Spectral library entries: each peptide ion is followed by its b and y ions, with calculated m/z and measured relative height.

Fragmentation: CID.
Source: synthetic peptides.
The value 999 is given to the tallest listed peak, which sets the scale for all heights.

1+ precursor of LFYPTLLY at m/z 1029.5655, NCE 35
{424.223, 20} (b3)
{509.297, 20} (y4)
{606.350, 500} (y5)
{622.324, 70} (b5)
{735.408, 789} (b6)
{769.413, 320} (y6)
{848.492, 999} (b7)
{916.482, 30} (y7)

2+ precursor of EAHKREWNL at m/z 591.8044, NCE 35
{338.146, 87} (b3)
{432.224, 87} (y3)
{466.241, 87} (b4)
{469.236, 130} (b7^2)
{491.764, 999} (y7^2)
{526.257, 825} (b8^2)
{527.283, 391} (y8^2)
{561.267, 87} (y4)
{717.368, 261} (y5)
{751.385, 87} (b6)
{845.463, 217} (y6)
{937.464, 43} (b7)

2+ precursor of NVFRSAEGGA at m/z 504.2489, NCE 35
{204.098, 70} (y3)
{214.119, 190} (b2)
{333.140, 60} (y4)
{338.182, 20} (b6^2)
{361.187, 70} (b3)
{397.693, 20} (y8^2)
{402.704, 10} (b7^2)
{404.178, 20} (y5)
{431.214, 40} (b8^2)
{447.227, 70} (y9^2)
{459.725, 200} (b9^2)
{491.210, 70} (y6)
{517.288, 90} (b4)
{604.320, 20} (b5)
{647.311, 130} (y7)
{675.357, 150} (b6)
{794.379, 999} (y8)
{804.400, 280} (b7)
{861.421, 90} (b8)
{918.443, 20} (b9)